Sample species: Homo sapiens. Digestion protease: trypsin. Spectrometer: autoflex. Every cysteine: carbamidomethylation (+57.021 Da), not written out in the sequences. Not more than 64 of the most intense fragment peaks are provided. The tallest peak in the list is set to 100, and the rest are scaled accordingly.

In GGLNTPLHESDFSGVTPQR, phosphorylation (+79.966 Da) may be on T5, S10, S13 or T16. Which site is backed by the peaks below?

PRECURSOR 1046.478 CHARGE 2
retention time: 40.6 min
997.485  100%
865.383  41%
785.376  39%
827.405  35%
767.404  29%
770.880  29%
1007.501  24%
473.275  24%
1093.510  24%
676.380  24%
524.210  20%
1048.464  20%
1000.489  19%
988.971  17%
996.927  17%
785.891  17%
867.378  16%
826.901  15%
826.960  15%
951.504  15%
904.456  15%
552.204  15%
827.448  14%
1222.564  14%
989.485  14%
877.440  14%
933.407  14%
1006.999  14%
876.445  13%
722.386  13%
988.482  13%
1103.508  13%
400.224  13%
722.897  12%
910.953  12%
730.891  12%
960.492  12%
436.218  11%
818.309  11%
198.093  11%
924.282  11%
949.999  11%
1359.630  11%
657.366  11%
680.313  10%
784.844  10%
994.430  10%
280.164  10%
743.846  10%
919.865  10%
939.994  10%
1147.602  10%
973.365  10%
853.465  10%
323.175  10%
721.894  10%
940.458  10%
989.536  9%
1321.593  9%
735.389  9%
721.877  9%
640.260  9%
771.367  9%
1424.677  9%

The site that agrees with y14++ at 785.376, y10 at 1093.510 and y11 at 1222.564 is T5 and not S10. A fit to y14++ at 785.376, y10 at 1093.510 and y11 at 1222.564 is obtained with T5 and not with S13. T5, not T16, is consistent with y14++ at 785.376, y10 at 1093.510 and y11 at 1222.564. T5 bears the modification, and the peptide is GGLNT[+79.9663]PLHESDFSGVTPQR.

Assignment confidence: 99%
Peak labels: 400.22: y3; 657.37: y6; 680.31: y12++; 785.38: y14++; 826.90: y15-H3PO4++; 867.38: y15-NH3++; 940.46: y17-H3PO4++; 988.48: b10-H3PO4; 989.49: y9-NH3; 997.49: precursor-H3PO4++; 1093.51: y10; 1103.51: b11-H3PO4; 1222.56: y11; 1359.63: y12